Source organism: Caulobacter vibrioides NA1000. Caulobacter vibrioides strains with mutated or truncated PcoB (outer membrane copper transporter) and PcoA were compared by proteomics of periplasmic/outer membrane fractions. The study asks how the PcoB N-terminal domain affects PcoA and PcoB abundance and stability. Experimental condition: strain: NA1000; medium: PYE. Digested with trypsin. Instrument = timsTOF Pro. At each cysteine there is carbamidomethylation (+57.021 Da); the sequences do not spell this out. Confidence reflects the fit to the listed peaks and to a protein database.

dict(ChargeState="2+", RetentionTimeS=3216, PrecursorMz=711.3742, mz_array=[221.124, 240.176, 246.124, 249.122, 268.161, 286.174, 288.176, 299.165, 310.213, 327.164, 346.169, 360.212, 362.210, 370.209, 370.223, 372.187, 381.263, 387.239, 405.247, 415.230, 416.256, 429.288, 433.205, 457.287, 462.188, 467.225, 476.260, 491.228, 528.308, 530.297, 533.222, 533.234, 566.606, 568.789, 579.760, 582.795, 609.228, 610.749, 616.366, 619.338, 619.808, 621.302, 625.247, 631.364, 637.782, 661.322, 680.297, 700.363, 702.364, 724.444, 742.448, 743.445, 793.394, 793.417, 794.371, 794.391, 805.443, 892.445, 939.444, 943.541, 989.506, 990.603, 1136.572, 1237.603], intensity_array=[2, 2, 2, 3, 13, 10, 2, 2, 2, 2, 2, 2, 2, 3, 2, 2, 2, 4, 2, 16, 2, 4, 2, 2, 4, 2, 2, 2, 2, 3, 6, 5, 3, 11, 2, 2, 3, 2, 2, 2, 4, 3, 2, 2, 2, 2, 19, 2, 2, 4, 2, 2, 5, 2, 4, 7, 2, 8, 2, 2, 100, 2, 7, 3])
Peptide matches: {"ALTFPVIFAGDDR": "99%"}
Modified residues: none | Chemical formula: C66H100N16O19 | Monoisotopic mass: 1420.7351 Da | Mass error: -0.9 ppm | Share of listed intensity explained: 66% | Bond coverage: 8 of 12 | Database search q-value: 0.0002 | From protein: SapC surface layer protein (CCNA_00215, A0A0H3C4Q7) | Protein's organism: Caulobacter vibrioides | Measured neutral mass: 1420.734 Da | Order taken from the database: A1-L2, G10-R13
Labelled peaks: internal TF at 249.122; b3-H2O at 268.161; b3 at 286.174; internal PVI at 310.213; b4-H2O at 415.230; y4 at 462.188; b5 at 530.297; y5 at 533.234; y10++ at 568.789; y6 at 680.297; precursor-H2O++ at 702.364; b7-H2O at 724.444; b7 at 742.448; y7 at 793.394; y8 at 892.445; y9 at 989.506; y10 at 1136.572; y11 at 1237.603